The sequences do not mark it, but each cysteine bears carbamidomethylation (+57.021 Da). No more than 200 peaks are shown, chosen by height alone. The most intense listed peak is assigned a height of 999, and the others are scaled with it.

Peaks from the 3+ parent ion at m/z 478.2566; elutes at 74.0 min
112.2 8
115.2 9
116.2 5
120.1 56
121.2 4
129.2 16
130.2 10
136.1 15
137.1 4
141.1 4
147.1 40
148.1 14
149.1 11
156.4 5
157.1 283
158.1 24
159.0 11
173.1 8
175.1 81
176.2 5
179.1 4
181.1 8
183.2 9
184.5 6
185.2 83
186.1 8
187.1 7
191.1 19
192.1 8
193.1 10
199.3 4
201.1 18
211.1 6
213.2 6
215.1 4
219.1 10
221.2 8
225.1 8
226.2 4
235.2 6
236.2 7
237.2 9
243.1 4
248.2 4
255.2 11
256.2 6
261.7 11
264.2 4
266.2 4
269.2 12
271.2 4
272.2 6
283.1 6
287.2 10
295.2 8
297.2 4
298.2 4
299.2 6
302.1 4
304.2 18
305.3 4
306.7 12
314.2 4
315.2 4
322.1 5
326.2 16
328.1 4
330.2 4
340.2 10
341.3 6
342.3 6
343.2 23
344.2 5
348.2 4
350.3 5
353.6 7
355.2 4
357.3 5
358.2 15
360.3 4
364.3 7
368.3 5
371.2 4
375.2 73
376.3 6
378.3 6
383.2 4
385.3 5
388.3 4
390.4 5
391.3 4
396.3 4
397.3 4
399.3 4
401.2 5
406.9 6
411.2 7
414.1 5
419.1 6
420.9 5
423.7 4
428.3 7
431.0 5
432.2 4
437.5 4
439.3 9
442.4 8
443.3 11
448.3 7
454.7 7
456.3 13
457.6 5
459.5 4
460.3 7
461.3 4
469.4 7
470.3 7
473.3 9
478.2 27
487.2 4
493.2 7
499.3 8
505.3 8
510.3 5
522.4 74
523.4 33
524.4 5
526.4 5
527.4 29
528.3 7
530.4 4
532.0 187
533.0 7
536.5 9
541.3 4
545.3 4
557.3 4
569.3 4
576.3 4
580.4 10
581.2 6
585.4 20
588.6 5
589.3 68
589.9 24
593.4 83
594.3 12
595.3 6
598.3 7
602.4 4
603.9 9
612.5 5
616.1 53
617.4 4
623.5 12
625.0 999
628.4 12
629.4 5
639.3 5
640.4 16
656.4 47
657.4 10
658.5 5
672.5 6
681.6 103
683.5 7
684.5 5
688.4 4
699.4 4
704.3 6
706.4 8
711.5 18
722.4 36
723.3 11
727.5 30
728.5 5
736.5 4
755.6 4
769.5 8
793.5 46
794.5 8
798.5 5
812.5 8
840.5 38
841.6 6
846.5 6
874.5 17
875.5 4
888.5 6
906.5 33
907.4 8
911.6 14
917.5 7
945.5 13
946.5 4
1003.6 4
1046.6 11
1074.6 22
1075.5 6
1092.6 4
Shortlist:
* ALADRLAEAFAER (99%)
Mods: none | Chemical formula: C62H101N19O20 | Calculated monoisotopic mass: 1431.7470 Da | Error: +0.7 ppm | Explained intensity: 64% | Order taken from the database: A11-E12
Assigned peaks: 175.1 = y1; 375.2 = y3; 522.4 = y4; 593.4 = y5; 722.4 = y6; 793.5 = y7; 906.5 = y8; 532.0 = y9²⁺; 589.3 = y10²⁺; 625.0 = y11²⁺; 681.6 = y12²⁺; 185.2 = b2; 527.4 = b5; 840.5 = b8; 616.1 = y11-H2O²⁺; 343.2 = a4; 157.1 = a2 or y1-H2O; 120.1 = imm. F; 376.3 = y3 M+1; 523.4 = y4 M+1; 528.3 = b5 M+1; 594.3 = y5 M+1; 723.3 = y6 M+1; 794.5 = y7 M+1; 841.6 = b8 M+1; 907.4 = y8 M+1

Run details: Species in the dataset: Rhizobium sp. Leaf68 and Sphingomonas sp. Leaf257. Cleavage enzyme: trypsin. These are HCD spectra acquired on Orbitrap Fusion. Low-resolution MS/MS; allow 0.5 m/z on fragment masses.